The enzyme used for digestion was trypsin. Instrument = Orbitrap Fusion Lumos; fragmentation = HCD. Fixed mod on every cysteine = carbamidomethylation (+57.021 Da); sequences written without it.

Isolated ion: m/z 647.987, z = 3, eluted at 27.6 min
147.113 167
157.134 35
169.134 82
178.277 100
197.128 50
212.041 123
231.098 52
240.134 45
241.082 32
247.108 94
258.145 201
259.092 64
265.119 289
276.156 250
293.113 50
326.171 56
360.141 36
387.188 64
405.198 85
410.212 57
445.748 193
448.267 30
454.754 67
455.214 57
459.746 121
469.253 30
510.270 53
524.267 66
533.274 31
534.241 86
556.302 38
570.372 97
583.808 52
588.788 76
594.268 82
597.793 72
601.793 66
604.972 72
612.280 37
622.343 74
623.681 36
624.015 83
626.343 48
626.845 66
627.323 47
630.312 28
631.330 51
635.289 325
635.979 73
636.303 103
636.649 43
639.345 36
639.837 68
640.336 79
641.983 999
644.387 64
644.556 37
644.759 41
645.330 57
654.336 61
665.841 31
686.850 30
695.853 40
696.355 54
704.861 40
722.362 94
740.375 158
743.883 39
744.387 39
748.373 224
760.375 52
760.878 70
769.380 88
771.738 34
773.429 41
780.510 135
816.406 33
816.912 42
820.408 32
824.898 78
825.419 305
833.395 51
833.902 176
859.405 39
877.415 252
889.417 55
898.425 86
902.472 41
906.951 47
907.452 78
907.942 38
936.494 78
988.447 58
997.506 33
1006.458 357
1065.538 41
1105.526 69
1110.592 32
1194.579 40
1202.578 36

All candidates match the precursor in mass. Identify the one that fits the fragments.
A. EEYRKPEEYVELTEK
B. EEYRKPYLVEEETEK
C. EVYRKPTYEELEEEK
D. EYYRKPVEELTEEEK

It's D: EYYRKPVEELTEEEK.

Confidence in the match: almost certain, 99%
Peak assignments: 641.983 = p-H2O+++, 1006.458 = y8, 635.289 = y5, 825.419 = y13++, 265.119 = a2, 877.415 = y7, 276.156 = y2, 748.373 = y6, 258.145 = y2-H2O, 833.902 = b13++, 147.113 = y1, 740.375 = b5, 459.746 = b7-H2O++, 722.362 = b5-H2O, 769.380 = b12++, 534.241 = y4, 898.425 = b14++, 405.198 = y3, 169.134 = int PV-CO, 594.268 = b4-H2O, 936.494 = b7, 907.452 = y14++ isotope, 824.898 = b13-H2O++, 588.788 = b9-H2O++, 604.972 = y14+++, 597.793 = b9++, 760.878 = b12-H2O++ isotope, 1105.526 = y9, 601.793 = y10++, 524.267 = b8-H2O++, 387.188 = y3-H2O, 259.092 = int EE, 654.336 = b10++, 988.447 = y8-H2O, 410.212 = b6-H2O++, 455.214 = int PVEE, 645.330 = b10-H2O++, 326.171 = int PVE, 889.417 = b14-H2O++, 696.355 = b11-H2O++ isotope, 231.098 = int TE, 760.375 = b12-H2O++, 293.113 = b2, 197.128 = int PV, 906.951 = y14++, 816.912 = y13-NH3++, 1065.538 = b8, 704.861 = b11++, 1194.579 = b9, 695.853 = b11-H2O++, 859.405 = y7-H2O, 612.280 = b4, 360.141 = int TEE, 1202.578 = y10, 241.082 = int EE-H2O, 533.274 = b8++, 665.841 = y11++, 448.267 = int YRK